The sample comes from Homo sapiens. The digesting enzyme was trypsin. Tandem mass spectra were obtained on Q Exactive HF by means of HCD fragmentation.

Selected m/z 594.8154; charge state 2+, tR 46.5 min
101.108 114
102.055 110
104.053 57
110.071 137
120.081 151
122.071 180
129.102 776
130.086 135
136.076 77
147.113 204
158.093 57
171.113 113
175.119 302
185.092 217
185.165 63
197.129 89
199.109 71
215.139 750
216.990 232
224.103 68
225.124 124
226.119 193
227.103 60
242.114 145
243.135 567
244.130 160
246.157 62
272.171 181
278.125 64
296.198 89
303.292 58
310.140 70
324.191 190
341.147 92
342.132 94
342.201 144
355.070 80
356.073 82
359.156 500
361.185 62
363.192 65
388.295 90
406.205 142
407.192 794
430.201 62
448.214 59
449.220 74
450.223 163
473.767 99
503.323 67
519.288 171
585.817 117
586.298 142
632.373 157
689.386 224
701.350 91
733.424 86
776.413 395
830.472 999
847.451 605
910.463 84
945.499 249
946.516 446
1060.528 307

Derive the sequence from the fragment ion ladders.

Precursor m/z = 594.8154, charge = 2+, neutral mass = 1187.616 Da.

y ions in order from the C-terminus, measured from water plus a proton (19.018):
y1 175.119: +156.101 = R
y(n) 406.205: +231.086 = a gap that could be A + C(+57.02)
y(n) 519.288: +113.083 = L/I
y(n) 632.373: +113.085 = L/I
y(n) 733.424: +101.051 = T
y(n) 830.472: +97.048 = P
y(n) 945.499: +115.027 = D
y(n) 1060.528: +115.029 = D
MH+ exceeds the last y ion by 128.10, corresponding to K

b-ion series, N-terminus onward, starting at 1.007 (a proton):
b2 244.130: +243.123 = a gap that could be D + K, or R + S
b3 359.156: +115.026 = D

Result: KDDPTLL<gap 231.086>R, incomplete where a mass is shown. Leu and Ile weigh the same, so both are written L.

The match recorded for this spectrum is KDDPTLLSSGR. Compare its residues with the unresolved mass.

231.086: SSG, 231.086 by calculation
The peptide's calculated mass is 1187.615 Da.

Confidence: 99%
Peaks accounted for:
- 101.108: a1
- 158.093: y1-NH3
- 175.119: y1
- 226.119: b2-H2O
- 227.103: b2-NH3
- 244.130: b2
- 341.147: b3-H2O
- 342.132: b3-NH3
- 359.156: b3
- 406.205: y4
- 519.288: y5
- 586.298: prec-NH3^2
- 632.373: y6
- 733.424: y7
- 830.472: y8
- 945.499: y9
- 1060.528: y10